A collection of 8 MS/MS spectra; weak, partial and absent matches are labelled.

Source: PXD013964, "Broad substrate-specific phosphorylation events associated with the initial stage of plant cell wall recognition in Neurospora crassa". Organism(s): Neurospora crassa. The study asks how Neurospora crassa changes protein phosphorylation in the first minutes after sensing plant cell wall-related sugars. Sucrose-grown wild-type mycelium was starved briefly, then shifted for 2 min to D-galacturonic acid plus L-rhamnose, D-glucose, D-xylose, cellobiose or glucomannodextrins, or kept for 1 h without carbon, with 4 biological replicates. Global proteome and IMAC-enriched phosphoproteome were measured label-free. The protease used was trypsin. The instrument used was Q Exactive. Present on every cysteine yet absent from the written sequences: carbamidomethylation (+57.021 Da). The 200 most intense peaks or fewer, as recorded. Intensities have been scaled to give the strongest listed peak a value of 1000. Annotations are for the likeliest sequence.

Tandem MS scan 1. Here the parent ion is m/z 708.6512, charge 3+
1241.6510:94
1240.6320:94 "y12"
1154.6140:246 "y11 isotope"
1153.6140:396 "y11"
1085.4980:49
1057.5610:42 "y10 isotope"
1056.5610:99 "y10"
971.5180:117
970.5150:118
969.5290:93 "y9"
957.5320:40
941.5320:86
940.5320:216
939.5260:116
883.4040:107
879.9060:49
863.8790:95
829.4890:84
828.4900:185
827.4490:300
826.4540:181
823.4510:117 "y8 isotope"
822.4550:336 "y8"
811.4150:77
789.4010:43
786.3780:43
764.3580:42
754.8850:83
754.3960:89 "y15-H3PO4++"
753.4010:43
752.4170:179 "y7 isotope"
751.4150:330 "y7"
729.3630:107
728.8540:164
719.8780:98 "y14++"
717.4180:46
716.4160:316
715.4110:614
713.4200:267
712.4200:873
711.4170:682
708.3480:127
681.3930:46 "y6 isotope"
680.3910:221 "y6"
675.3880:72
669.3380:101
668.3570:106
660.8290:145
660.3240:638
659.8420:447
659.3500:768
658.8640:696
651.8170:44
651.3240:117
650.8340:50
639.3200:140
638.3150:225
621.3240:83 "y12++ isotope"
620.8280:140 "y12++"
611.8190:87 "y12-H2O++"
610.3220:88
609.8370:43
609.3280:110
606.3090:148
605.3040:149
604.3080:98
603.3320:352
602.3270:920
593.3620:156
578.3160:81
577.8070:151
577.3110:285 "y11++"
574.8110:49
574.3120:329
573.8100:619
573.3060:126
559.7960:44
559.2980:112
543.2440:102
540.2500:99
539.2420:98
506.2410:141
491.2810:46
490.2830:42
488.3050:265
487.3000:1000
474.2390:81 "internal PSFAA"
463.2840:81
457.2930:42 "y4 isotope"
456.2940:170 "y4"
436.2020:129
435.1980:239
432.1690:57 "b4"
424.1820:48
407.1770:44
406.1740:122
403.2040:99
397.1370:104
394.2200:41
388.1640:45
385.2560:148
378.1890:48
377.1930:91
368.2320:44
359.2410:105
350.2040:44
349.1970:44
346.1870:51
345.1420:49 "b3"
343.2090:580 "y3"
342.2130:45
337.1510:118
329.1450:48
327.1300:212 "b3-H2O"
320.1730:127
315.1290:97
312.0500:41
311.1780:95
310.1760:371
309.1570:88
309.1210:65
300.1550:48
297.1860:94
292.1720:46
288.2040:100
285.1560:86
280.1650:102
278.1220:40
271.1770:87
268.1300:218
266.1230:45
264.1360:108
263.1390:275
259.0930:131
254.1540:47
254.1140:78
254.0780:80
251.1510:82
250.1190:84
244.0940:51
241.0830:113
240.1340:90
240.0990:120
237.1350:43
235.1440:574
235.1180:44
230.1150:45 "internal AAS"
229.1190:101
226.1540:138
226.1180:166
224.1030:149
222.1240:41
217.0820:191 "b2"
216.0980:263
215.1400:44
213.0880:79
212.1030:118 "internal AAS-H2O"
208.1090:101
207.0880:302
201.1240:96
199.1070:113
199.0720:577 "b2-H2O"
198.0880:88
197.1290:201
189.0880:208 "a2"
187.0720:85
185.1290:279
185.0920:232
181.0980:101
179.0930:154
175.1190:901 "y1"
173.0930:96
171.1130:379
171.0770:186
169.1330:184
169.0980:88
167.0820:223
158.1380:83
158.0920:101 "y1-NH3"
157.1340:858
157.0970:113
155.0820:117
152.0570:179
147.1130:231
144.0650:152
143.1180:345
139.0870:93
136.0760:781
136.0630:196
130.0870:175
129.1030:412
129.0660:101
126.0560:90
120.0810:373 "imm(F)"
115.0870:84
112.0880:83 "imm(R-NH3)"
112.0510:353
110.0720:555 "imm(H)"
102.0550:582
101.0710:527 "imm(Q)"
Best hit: DTQSSS[+79.9663]PTSPSFAASHLPAR
How sure: 50%
Runners-up: DTQS[+79.9663]SSPTSPSFAASHLPAR 20%; DTQSS[+79.9663]SPTSPSFAASHLPAR 20%
Protein's organism: Neurospora crassa

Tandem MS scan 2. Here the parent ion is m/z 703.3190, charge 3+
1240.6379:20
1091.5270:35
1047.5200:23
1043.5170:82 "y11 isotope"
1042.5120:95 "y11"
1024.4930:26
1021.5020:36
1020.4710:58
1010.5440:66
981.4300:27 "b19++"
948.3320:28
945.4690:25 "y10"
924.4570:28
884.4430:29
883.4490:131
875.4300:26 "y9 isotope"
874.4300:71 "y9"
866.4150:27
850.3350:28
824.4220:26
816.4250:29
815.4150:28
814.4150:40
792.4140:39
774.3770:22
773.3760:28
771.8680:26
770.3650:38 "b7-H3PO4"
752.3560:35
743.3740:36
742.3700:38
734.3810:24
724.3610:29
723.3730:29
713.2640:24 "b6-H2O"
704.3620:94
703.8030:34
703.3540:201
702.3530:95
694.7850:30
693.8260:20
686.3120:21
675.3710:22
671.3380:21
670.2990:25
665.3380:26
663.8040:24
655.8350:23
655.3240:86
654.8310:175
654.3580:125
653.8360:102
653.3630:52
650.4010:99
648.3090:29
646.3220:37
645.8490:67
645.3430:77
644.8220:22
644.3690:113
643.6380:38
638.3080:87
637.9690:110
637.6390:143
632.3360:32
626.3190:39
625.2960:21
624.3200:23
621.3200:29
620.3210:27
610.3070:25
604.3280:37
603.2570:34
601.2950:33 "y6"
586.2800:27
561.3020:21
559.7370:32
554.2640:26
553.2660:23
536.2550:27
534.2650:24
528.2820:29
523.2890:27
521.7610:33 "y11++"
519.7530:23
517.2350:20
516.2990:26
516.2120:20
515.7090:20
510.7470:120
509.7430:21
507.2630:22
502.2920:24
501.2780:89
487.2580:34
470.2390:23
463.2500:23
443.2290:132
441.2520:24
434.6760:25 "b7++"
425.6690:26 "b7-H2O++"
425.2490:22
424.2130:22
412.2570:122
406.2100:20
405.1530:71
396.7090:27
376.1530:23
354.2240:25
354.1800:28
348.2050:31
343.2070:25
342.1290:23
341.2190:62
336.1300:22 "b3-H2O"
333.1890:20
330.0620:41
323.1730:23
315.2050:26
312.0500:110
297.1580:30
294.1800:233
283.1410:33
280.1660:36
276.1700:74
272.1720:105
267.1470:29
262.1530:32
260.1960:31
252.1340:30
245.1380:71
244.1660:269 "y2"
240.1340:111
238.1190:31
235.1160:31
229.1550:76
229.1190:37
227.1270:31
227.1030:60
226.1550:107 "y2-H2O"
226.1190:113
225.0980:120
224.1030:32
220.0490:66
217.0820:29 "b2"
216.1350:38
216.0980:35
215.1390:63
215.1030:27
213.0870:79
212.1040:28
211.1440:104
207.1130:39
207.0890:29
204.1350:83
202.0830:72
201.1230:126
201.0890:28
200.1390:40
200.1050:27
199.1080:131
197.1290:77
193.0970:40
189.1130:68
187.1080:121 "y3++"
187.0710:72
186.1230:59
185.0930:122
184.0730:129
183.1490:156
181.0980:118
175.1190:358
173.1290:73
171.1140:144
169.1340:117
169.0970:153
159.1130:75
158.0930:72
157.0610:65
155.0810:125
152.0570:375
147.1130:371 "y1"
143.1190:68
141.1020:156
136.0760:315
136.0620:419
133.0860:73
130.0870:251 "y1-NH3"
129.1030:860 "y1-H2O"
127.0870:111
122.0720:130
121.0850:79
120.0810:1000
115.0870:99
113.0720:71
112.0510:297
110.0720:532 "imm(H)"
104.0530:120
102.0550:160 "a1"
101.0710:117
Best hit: ESHS[+79.9663]PIHPTPAATTNGGEPK
How sure: 65%
Runners-up: ESHSPIHPT[+79.9663]PAATTNGGEPK 20%; ES[+79.9663]HSPIHPTPAATTNGGEPK 5%
Protein's organism: Neurospora crassa

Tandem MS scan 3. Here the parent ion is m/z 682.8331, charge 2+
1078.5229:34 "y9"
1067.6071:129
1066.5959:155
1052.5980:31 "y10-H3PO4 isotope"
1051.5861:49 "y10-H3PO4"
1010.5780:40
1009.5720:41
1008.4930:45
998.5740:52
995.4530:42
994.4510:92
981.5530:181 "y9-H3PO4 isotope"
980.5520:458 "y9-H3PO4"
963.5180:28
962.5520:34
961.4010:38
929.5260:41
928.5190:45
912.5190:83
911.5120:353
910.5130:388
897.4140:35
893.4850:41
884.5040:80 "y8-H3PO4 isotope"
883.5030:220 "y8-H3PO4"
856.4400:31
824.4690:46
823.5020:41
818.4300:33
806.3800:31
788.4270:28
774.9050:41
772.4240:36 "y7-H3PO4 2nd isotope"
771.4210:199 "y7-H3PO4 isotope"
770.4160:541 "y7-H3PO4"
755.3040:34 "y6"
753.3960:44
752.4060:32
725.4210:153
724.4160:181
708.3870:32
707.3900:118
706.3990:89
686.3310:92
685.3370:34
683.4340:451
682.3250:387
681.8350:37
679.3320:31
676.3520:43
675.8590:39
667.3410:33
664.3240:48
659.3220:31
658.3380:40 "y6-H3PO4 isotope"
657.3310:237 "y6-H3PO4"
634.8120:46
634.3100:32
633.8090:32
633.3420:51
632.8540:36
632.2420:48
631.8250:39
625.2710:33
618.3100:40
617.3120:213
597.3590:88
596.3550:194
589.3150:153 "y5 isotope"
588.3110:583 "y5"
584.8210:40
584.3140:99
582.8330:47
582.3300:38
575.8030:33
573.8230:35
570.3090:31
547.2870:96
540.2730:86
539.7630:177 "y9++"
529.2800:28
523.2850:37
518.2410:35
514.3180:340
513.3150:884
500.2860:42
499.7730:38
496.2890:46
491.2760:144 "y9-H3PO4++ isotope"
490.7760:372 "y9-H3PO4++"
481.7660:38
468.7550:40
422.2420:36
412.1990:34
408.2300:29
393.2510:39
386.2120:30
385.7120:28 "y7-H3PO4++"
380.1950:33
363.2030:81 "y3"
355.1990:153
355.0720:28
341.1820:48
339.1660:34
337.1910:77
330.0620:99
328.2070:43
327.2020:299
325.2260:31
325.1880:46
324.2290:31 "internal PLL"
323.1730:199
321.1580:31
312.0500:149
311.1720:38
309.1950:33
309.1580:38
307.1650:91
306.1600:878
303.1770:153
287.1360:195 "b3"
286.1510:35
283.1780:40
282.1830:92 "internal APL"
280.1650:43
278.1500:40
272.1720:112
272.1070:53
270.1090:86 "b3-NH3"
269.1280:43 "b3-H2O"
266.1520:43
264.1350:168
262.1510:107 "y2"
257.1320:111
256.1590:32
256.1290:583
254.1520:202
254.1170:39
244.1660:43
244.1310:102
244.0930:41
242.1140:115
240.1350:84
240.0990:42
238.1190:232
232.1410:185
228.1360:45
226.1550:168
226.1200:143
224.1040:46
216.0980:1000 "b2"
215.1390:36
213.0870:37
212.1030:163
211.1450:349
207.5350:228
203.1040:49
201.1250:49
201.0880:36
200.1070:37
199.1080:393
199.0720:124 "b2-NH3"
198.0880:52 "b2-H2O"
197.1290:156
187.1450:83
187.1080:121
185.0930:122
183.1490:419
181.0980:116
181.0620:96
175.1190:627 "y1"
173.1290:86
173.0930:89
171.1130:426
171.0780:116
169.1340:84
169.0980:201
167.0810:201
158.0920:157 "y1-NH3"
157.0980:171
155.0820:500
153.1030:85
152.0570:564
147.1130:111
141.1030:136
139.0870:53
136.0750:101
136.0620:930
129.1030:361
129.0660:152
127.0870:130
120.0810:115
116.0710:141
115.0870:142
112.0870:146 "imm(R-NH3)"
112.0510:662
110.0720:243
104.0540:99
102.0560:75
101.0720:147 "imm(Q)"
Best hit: TNAPLLS[+79.9663]PQTSR
How sure: 99%
Elemental formula: C54H94N17O22P | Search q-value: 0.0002 | Protein's organism: Neurospora crassa

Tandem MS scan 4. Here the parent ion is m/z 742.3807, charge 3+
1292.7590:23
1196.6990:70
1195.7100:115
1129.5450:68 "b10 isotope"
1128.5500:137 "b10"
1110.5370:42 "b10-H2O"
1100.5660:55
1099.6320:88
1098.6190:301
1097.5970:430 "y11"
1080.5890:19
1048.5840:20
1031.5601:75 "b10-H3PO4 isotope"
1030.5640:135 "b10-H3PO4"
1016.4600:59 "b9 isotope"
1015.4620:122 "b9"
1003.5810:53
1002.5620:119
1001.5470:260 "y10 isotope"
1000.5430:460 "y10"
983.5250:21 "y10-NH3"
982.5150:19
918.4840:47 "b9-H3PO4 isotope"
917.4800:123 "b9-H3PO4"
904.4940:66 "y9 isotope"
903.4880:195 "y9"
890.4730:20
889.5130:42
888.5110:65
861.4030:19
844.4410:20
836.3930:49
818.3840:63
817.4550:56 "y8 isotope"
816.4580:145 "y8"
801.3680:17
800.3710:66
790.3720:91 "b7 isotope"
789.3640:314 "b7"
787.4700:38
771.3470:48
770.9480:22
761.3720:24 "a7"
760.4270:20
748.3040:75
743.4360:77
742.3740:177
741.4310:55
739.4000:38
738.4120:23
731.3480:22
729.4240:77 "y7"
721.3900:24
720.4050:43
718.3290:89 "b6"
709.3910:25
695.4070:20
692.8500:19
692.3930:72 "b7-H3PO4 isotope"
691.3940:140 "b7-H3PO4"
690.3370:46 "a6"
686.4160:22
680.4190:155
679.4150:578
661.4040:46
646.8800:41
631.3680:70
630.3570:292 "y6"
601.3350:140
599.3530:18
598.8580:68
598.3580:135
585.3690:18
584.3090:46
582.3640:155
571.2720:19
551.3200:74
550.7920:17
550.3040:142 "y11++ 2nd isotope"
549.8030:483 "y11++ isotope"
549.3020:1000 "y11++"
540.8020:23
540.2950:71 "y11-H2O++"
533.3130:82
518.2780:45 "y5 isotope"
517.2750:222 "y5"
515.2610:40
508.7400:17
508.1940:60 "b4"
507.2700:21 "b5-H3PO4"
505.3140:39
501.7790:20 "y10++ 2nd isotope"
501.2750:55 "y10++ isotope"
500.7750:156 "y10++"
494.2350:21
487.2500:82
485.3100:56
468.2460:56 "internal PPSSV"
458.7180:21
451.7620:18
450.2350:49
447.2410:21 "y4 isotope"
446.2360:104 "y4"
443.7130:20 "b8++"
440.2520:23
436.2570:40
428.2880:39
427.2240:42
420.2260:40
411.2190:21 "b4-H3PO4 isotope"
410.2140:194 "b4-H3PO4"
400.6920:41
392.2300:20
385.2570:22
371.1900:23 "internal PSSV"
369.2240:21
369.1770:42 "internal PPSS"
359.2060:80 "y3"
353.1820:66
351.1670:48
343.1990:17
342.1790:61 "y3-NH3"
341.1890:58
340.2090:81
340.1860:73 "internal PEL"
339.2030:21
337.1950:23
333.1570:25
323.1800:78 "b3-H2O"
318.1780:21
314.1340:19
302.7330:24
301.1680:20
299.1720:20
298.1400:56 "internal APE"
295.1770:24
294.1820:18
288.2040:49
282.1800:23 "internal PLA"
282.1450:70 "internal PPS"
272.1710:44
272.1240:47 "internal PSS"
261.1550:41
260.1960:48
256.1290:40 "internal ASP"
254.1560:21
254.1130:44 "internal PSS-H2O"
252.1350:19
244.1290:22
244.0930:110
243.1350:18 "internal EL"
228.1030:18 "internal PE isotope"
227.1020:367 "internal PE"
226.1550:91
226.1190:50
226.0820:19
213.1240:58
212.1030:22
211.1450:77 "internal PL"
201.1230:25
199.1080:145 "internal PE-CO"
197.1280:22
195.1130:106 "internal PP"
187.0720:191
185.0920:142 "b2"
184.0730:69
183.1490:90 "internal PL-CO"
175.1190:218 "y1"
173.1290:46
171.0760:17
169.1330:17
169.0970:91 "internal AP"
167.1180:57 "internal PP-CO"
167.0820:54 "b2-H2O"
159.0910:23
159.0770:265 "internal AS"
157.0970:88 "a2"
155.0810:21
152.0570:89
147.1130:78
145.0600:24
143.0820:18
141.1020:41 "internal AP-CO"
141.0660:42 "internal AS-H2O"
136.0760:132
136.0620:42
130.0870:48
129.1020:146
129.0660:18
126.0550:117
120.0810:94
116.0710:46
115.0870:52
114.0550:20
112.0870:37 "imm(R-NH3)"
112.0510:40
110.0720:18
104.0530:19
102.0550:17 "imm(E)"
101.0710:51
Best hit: SPRS[+79.9663]PLAPELPPSSVIASPSR
How sure: 65%
Runners-up: S[+79.9663]PRSPLAPELPPSSVIASPSR 35%
Protein's organism: Neurospora crassa

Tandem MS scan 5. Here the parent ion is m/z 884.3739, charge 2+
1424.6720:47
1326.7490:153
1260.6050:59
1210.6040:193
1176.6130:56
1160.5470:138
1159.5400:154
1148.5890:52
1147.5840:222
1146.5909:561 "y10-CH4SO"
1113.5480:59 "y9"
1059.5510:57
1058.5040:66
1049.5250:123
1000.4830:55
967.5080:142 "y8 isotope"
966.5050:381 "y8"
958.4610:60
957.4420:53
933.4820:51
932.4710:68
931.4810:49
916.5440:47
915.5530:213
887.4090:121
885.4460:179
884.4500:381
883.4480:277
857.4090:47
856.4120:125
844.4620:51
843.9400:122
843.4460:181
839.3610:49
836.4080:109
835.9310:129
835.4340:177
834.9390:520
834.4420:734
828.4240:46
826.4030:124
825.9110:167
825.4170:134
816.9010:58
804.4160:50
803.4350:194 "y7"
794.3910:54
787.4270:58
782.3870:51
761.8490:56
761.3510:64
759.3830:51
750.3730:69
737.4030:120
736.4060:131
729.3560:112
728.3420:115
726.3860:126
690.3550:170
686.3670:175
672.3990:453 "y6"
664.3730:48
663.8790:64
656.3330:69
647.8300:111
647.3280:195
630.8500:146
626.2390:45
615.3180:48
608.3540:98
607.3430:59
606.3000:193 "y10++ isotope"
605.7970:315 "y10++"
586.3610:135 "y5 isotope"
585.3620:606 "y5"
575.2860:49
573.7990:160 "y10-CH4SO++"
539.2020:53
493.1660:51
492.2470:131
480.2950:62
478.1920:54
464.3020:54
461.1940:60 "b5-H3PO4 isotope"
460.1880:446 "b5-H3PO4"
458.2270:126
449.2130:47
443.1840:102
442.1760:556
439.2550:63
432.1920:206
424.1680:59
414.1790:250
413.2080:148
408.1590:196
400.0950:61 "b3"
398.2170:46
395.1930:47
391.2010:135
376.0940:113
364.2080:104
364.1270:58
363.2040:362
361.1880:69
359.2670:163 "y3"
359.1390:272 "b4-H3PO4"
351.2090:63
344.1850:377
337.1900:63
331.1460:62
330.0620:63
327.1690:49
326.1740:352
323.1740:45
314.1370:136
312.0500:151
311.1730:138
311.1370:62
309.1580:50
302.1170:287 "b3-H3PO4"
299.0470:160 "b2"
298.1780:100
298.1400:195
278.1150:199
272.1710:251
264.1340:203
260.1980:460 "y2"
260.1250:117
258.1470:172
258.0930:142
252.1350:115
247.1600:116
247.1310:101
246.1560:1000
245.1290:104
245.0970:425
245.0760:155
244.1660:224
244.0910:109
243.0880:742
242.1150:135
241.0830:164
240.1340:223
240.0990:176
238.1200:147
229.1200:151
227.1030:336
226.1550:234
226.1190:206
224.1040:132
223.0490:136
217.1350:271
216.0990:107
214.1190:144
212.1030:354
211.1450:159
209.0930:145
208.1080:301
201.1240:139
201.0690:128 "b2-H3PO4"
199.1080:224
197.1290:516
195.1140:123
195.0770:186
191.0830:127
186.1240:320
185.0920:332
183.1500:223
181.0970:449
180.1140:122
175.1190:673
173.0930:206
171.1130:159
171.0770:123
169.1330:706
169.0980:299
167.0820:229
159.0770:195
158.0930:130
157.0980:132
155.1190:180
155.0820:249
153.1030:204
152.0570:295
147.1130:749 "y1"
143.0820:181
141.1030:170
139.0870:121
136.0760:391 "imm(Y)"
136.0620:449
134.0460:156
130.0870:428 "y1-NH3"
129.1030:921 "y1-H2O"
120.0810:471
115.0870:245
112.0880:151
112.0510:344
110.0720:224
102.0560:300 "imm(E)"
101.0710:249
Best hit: S[+79.9663]MTGTPM[+15.9949]YMSPEVIK
How sure: 60%
Runners-up: SMT[+79.9663]GTPM[+15.9949]YMSPEVIK 20%; SMTGT[+79.9663]PM[+15.9949]YMSPEVIK 20%
Protein's organism: Neurospora crassa

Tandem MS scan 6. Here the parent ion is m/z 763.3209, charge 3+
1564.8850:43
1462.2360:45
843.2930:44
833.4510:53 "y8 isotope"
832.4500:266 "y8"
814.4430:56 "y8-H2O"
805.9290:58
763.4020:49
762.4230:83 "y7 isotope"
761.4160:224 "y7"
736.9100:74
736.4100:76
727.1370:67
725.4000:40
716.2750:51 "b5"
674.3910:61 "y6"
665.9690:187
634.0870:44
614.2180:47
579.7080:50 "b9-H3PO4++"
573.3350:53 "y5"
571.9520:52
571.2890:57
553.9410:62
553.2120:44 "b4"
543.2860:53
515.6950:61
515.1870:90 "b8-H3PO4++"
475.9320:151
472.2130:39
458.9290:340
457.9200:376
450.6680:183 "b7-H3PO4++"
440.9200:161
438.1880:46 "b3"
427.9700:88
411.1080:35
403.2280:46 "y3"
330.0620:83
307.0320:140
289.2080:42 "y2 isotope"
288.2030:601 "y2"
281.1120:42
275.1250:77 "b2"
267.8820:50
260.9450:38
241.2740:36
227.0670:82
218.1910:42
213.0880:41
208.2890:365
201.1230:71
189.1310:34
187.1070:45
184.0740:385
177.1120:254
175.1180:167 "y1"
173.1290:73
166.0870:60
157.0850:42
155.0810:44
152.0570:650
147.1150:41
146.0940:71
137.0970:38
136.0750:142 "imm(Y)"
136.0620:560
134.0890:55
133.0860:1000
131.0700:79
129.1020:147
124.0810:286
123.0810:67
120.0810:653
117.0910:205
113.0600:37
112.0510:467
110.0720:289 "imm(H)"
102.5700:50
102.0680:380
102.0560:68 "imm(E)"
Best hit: HHYDYS[+79.9663]DEESLASTGIDIR
How sure: 99%
Elemental formula: C94H139N26O39P | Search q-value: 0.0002 | Protein's organism: Neurospora crassa

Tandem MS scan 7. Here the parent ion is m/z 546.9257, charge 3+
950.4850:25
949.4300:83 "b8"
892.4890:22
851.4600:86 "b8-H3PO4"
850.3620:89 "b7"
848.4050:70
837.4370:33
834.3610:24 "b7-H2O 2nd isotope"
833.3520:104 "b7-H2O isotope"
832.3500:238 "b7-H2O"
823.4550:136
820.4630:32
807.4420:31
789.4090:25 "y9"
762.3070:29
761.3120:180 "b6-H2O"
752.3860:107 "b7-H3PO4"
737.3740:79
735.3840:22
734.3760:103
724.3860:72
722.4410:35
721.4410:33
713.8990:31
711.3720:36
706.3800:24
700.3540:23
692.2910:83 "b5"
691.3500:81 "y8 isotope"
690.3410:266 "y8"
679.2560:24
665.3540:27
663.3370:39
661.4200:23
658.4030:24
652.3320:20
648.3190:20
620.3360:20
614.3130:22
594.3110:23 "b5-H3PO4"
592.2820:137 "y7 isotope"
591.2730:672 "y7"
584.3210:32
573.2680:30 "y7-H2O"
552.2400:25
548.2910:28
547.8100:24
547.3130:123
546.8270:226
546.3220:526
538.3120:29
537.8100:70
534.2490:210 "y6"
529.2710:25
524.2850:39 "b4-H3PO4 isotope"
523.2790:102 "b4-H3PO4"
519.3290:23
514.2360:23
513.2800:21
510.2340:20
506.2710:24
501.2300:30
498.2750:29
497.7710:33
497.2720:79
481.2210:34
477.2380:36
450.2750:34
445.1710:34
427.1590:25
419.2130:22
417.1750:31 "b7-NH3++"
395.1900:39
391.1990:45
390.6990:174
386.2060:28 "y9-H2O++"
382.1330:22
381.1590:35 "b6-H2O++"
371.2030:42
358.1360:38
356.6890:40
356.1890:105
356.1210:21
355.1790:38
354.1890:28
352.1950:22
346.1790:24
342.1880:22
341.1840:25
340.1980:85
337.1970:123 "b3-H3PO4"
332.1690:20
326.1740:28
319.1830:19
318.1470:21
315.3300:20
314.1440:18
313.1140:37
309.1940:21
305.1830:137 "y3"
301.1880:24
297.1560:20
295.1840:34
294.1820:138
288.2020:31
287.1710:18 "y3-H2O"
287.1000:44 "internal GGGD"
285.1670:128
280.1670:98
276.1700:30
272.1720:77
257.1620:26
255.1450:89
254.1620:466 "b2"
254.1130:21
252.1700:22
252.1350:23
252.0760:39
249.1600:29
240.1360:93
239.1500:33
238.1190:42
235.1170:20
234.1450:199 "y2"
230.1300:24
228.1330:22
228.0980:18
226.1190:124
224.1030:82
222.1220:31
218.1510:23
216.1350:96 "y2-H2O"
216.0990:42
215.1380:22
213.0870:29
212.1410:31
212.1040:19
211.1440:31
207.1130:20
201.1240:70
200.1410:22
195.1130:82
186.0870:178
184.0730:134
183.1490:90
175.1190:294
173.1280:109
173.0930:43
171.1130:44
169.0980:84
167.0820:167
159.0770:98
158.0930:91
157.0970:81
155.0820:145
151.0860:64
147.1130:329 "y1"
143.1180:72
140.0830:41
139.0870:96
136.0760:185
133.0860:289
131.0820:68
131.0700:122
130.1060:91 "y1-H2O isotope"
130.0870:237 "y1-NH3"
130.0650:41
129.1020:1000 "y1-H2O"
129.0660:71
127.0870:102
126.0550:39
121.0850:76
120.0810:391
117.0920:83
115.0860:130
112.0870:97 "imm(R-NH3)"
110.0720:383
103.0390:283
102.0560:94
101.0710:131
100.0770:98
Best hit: RPT[+79.9663]WASAVVGGGDASK
How sure: 99%
Elemental formula: C67H108N21O25P | Protein's organism: Neurospora crassa

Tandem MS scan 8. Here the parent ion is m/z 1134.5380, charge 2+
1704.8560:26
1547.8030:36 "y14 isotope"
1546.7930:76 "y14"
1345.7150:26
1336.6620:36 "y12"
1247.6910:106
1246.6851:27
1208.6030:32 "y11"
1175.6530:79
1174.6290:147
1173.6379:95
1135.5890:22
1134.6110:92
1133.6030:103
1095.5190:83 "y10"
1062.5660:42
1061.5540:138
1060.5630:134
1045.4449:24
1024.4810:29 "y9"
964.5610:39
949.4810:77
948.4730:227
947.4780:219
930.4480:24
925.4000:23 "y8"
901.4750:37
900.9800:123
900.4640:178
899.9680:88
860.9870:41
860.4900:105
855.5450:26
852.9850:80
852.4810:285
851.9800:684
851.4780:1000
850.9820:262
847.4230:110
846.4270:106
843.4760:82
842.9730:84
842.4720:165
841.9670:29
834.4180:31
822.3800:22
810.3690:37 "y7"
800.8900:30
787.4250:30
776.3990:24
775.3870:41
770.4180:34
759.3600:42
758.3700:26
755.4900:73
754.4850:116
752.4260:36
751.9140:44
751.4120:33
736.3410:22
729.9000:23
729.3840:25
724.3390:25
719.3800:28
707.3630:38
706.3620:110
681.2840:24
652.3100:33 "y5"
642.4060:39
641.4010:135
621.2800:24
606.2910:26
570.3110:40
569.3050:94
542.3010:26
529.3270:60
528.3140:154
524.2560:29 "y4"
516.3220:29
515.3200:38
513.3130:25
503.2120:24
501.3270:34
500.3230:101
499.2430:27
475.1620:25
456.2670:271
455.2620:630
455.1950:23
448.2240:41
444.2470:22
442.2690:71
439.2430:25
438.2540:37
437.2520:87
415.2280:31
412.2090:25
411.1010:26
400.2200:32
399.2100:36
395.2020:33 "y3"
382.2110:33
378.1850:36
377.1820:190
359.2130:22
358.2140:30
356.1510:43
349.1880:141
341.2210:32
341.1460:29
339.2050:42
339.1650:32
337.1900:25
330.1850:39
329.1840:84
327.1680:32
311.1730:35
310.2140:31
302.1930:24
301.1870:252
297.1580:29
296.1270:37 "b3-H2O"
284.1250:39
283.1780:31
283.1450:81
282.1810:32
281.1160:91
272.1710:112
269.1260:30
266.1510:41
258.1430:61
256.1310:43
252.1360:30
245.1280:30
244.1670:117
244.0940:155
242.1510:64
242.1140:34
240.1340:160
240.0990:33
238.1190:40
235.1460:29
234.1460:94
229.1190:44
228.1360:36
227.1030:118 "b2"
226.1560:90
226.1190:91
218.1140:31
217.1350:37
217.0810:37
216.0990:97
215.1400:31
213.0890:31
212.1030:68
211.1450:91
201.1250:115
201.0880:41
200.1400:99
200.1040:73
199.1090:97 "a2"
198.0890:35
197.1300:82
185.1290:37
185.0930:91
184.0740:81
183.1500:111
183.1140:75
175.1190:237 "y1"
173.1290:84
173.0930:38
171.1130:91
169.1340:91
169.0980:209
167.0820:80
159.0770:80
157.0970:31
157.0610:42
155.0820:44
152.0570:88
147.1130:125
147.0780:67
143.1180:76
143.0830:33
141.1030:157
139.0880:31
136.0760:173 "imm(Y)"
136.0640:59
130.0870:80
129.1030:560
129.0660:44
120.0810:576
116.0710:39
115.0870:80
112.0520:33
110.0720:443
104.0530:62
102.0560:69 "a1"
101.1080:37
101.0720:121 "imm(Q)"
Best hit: EPSVAGT[+79.9663]PLQIAVDSAQEYGR
How sure: 30%
Runners-up: EPS[+79.9663]VAGTPLQIAVDSAQEYGR 20%; another sequence or form 50%